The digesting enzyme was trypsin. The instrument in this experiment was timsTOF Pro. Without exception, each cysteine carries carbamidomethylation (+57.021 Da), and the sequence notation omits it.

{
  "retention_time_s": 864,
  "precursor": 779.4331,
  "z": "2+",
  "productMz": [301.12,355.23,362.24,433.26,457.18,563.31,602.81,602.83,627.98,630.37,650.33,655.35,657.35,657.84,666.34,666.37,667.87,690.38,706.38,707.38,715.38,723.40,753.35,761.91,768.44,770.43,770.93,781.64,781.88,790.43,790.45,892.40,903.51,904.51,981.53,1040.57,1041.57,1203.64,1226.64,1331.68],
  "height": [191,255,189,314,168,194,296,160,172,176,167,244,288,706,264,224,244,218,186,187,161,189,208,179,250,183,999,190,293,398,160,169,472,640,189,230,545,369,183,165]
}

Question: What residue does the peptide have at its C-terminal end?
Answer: Residue: lysine (K).

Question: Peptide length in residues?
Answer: 13 residues.

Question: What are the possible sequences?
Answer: LIQYHLTQQTKGK - 0.99

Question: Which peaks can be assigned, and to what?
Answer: 770.93: p-NH3^2 | 657.84: y11-NH3^2 | 903.51: y8 | 1203.64: y10 | 657.35: y11-H2O^2 | 355.23: b3 | 768.44: b6 | 655.35: b5 | 1040.57: y9 | 666.37: y11^2 | 563.31: b9^2 | 706.38: b12^2 | 770.43: p-H2O^2 | 1226.64: b10 | 1331.68: y11 | 790.45: y7